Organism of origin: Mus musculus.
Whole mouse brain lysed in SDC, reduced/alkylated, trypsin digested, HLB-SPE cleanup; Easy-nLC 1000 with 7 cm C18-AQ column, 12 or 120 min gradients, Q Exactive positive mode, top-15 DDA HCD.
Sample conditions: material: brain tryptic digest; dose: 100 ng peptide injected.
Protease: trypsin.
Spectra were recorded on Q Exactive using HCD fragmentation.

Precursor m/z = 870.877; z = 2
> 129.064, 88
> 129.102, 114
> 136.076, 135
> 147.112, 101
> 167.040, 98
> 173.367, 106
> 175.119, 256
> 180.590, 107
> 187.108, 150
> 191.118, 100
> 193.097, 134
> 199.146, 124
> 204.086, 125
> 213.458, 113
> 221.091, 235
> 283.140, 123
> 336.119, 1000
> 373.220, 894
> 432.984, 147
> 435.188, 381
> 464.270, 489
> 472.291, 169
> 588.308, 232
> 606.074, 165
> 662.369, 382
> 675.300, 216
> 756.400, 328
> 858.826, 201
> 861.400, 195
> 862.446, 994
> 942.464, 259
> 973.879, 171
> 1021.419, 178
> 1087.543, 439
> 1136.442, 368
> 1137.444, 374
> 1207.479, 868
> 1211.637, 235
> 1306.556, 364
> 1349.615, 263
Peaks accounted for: 136.08 Y immonium | 175.12 y1 | 193.10 a2 | 199.15 VV internal | 221.09 b2 | 336.12 b3 | 373.22 y3 | 435.19 b4 | 472.29 y4 | 861.40 y7 | 1021.42 y8 | 1136.44 y9 | 1137.44 y9 13C | 1207.48 y10 | 1306.56 y11
Best candidate: GYDVVADC[Carbamidomethyl]C[Carbamidomethyl]DNVPTR, probability 99%
Elemental formula: C70H109N21O27S2; Cleavages seen: 10 of 14; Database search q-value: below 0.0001; Protein: Adenylyltransferase and sulfurtransferase MOCS3 (Mocs3, A2BDX3); Protein's organism: Mus musculus; Precursor neutral mass: 1739.739 Da